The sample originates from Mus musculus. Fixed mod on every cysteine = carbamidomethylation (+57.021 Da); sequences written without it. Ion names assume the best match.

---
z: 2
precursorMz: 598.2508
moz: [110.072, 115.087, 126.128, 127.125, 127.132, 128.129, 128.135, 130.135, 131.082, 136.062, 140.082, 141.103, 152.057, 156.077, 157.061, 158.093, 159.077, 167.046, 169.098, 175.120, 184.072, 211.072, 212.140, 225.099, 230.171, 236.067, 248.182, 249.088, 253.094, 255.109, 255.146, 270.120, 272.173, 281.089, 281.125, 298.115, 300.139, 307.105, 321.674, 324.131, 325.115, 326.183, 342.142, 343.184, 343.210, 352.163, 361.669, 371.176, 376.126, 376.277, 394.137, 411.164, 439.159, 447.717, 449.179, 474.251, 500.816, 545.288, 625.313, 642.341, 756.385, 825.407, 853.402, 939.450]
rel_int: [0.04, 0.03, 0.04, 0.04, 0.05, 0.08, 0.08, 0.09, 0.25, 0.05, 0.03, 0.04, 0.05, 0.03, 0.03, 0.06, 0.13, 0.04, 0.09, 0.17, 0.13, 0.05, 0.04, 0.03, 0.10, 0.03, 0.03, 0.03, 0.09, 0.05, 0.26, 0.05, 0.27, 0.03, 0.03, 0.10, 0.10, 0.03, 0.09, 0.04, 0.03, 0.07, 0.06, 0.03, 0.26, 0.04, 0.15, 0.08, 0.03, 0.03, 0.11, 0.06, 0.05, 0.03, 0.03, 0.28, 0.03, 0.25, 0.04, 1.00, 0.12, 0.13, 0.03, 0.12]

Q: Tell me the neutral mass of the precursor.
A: It comes to 1194.487 Da, via (m/z − 1.00728) × 2.

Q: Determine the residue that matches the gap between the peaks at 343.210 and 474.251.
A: It works out to 131.041, which fits methionine (M) (residue mass 131.040).

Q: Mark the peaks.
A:
- 175.120: y1
- 272.173: y2
- 343.210: y3
- 474.251: y4
- 545.288: y5
- 642.341: y6
- 321.674: y6²⁺
- 756.385: y7
- 159.077: b2
- 158.093: y1-NH3
- 255.146: y2-NH3
- 326.183: y3-NH3
- 625.313: y6-NH3
- 825.407: y8-H3PO4
- 939.450: y9-H3PO4
- 255.109: b3-H2O
- 342.142: b4-H3PO4
- 131.082: a2
- 141.103: int(PA-CO)
- 169.098: int(PA)
- 300.139: int(PAM)
- 371.176: int(PAMA)

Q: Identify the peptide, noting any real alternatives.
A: SANS[Phospho]NPAMAPR (confidence 99%)